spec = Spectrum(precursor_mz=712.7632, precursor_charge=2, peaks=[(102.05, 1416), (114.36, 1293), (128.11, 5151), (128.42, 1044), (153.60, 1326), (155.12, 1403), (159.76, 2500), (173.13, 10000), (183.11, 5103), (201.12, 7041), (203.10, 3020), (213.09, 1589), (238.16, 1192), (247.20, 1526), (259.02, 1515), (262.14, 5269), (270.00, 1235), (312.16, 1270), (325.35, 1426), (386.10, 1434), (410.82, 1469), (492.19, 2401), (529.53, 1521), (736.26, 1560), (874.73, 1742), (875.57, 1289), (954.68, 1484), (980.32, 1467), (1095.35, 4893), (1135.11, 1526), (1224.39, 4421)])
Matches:
#1 VTEDDEDEDDDK (99%)
Mods: none; Theoretical neutral mass: 1423.5111 Da; Explained intensity: 56%; Bonds covered: 6 of 11; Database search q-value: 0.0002; Protein's organism: Homo sapiens; Peptide ends: one end was not made by the enzyme
Peaks accounted for: E immonium at 102.05, a2 at 173.13, b2-H2O at 183.11, b2 at 201.12, y2 at 262.14, b3-H2O at 312.16, y4 at 492.19, y6 at 736.26, y8 at 980.32, y9 at 1095.35, y10 at 1224.39

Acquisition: The biological source of the sample is Homo sapiens. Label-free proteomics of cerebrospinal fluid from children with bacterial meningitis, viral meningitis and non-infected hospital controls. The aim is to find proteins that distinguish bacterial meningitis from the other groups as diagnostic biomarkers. Experimental condition: material: cerebrospinal fluid. The digesting enzyme was trypsin. Acquired on Q Exactive. Where isotope peaks gave a fragment's charge, it was converted to its singly charged m/z.